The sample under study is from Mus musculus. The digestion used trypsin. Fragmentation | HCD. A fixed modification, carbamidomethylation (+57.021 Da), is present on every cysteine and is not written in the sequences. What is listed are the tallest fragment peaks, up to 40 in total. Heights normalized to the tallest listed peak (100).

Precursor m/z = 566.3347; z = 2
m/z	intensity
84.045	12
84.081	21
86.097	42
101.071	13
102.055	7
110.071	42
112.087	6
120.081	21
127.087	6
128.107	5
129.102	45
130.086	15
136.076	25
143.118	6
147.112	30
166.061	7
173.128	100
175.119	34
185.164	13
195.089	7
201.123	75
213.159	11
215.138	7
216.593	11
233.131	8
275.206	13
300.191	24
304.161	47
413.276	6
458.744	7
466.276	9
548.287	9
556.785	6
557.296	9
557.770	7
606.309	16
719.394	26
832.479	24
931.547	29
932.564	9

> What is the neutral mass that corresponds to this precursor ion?
1130.655 Da, where the mass equals 2 times (m/z − 1.00728).

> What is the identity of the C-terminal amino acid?
The residue is lysine (K).

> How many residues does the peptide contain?
Length: 10 residues.

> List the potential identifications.
TVVLLTDDKK
Probability correct: 99%
Could also be: none found

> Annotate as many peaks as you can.
84.081 imm(K-NH3), 86.097 imm(L/I), 129.102 y1-H2O, 130.086 y1-NH3, 147.112 y1, 173.128 a2, 185.164 int. VL-CO, 201.123 b2, 213.159 int. VL, 215.138 int. LT, 275.206 y2, 300.191 b3, 413.276 b4, 466.276 y8^2, 606.309 y5, 719.394 y6, 832.479 y7, 931.547 y8

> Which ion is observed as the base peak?
m/z 173.128: a2, the first 2 residues (TV), charge 1+, minus CO.

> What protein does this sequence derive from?
Mucin-2 (Muc2, Q80Z19), residues 444 to 453.

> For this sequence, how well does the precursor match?
The computed m/z is 566.3346; the error is therefore +0.1 ppm.